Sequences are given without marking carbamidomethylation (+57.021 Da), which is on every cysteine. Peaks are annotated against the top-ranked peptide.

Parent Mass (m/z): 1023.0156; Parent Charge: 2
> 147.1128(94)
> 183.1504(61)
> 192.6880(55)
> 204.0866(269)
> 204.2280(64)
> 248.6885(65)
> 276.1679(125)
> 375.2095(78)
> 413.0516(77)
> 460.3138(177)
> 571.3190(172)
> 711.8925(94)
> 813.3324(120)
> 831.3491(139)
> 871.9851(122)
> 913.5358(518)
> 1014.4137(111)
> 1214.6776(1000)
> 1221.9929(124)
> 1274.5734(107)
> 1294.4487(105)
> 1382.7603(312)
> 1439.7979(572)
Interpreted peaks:
y11: 1214.6776
y14: 1439.7979
y8: 913.5358
y13: 1382.7603
y4: 460.3138
b10: 831.3491
b10-H2O: 813.3324
y1: 147.1128
y14-NH3(2+): 711.8925
Sequence: GSSTGSEGPAPGFPENLSLLK
Est. probability: 90%
Chemical formula: C89H141N23O32; Calculated monoisotopic mass: 2044.0113 Da; Intensity explained: 66%; Bond coverage: 6 of 20; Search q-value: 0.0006; From protein: 2-aminoethanethiol dioxygenase (Ado, Q6PDY2); Position in protein: 23-43; Taxon: Mus musculus; Measured neutral mass: 2044.017 Da; Residues whose order the peaks leave open: G1-E7, P9-A10, P11-F13, P14-L17, S18-L20

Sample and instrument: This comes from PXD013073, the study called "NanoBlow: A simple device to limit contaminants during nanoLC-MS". The sample was sourced from Mus musculus. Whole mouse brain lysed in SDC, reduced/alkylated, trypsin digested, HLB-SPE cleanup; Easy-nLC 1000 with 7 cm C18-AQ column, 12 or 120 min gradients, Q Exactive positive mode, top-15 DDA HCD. Experimental condition: material: brain tryptic digest; dose: 100 ng peptide injected. The peptides come from proteins digested with trypsin. Run on Q Exactive, fragmented with HCD.